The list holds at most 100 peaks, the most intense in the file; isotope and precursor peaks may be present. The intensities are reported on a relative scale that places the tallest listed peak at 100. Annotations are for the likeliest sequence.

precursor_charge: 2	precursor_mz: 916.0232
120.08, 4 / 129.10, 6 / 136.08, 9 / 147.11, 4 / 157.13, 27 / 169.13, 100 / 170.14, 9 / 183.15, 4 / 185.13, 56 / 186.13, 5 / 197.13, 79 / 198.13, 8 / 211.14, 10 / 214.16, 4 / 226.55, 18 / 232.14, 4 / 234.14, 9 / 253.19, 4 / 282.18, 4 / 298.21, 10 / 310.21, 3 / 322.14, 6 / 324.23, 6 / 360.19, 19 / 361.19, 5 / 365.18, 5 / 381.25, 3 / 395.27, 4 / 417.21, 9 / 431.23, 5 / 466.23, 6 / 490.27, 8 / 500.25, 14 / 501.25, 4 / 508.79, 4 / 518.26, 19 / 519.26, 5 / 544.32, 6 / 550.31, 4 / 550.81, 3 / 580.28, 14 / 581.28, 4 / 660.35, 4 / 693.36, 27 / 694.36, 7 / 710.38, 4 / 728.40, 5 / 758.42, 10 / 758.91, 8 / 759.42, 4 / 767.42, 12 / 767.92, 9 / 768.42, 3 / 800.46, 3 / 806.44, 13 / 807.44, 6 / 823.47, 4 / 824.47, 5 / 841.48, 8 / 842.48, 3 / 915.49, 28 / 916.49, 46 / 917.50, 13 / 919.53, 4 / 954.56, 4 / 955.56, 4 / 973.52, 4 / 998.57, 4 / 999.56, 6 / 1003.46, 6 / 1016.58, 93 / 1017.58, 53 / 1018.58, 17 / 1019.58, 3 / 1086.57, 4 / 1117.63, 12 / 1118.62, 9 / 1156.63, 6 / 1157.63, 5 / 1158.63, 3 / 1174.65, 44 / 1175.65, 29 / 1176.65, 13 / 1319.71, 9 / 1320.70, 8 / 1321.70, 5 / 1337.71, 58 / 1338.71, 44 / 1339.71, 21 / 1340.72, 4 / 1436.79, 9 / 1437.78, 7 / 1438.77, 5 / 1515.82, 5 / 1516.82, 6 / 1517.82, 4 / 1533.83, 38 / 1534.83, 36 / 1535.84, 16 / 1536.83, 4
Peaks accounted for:
147.11: y1
234.14: y2
365.18: y3
466.23: y4
580.28: y5
693.36: y6
806.44: y7
919.53: y8
1016.58: y9
508.79: y9^2+
1117.63: y10
1174.65: y11
1337.71: y12
1436.79: y13
1533.83: y14
767.42: y14^2+
185.13: b2
298.21: b3
395.27: b4
129.10: y1-H2O
998.57: y9-H2O
550.31: y10-H2O^2+
1156.63: y11-H2O
1319.71: y12-H2O
660.35: y12-H2O^2+
710.38: y13-NH3^2+
1515.82: y14-H2O
1516.82: y14-NH3
758.42: y14-H2O^2+
157.13: a2
169.13: internal PV-CO
183.15: internal IP-CO
197.13: internal PV
211.14: internal IP
310.21: internal IPV
322.14: internal YGT
324.23: internal LIP
360.19: internal PVY
417.21: internal PVYG
518.26: internal PVYGT
136.08: Imm-Y
170.14: internal PV-CO iso1
186.13: b2 iso1
198.13: internal PV iso1
361.19: internal PVY iso1
519.26: internal PVYGT iso1
550.81: y10-H2O^2+ iso1
581.28: y5 iso1
694.36: y6 iso1
758.91: y14-H2O^2+ iso1
759.42: y14-H2O^2+ iso2
767.92: y14^2+ iso1
807.44: y7 iso1
1017.58: y9 iso1
1018.58: y9 iso2
1019.58: y9 iso3
1118.62: y10 iso1
1157.63: y11-H2O iso1
1158.63: y11-H2O iso2
1175.65: y11 iso1
1176.65: y11 iso2
1320.70: y12-H2O iso1
1321.70: y12-H2O iso2
1338.71: y12 iso1
1339.71: y12 iso2
1340.72: y12 iso3
1517.82: y14-NH3 iso1
1534.83: y14 iso1
1535.84: y14 iso2
1536.83: y14 iso3
Peptide: ALIPVYGTPLILNTMSK
Confidence in the match: 99%
Elemental formula: C85H143N19O23S; Calculated mass: 1830.0325 Da; Explained intensity: 83%; Backbone bonds with an ion: 15 of 16; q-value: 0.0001; Taxon: Fervidobacterium pennivorans

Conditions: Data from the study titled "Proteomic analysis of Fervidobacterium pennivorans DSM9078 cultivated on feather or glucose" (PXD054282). The specimen is from Fervidobacterium pennivorans DSM 9078. Conditions of this sample: strain: DSM 9078; genome: CP003260. Proteolysis: trypsin. These spectra were measured on Orbitrap Exploris 480.